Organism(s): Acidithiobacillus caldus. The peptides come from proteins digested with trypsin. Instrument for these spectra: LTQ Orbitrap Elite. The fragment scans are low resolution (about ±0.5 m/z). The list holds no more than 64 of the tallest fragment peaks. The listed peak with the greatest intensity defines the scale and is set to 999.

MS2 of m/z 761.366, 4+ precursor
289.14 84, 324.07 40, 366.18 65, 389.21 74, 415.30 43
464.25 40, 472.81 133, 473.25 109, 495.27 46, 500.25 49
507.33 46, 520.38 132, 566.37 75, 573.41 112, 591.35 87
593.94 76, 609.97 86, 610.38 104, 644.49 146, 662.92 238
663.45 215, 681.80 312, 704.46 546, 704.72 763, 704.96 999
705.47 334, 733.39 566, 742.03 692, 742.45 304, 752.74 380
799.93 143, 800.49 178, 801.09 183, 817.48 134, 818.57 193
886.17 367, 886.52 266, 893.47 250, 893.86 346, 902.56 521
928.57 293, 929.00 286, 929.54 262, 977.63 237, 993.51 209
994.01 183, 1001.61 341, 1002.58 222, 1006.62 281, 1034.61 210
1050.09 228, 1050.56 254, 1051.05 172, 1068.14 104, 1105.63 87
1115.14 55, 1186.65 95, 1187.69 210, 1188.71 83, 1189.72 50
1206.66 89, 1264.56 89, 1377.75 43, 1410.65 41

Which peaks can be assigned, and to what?
289.14 = y3+; 366.18 = b3+; 472.81 = b8++; 495.27 = b4+; 566.37 = b5+; 573.41 = y6+; 593.94 = b10++; 644.49 = y7+; 662.92 = y17+++ or y12++; 681.80 = b16+++; 799.93 = y14++; 886.17 = b22+++; 893.47 = y23+++; 902.56 = y9+; 928.57 = b15++; 993.51 = y17++; 1001.61 = y10+; 1002.58 = y10+ isotope; 1050.09 = y18++; 1186.65 = b10+; 1187.69 = y11+; 1188.71 = y11+ isotope; 1377.75 = b23++

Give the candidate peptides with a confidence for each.
1) LDHEALHQLEEEHHHWVEEANAVAAK (prob. 99%)

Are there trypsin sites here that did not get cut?
It has none.

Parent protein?
Uncharacterized protein (BAE27_07920, A0A1E7YMT3), residues 100 to 125.

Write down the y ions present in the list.
y3, y6, y7, y9, y10, y11, y14, y17, y18 and y23.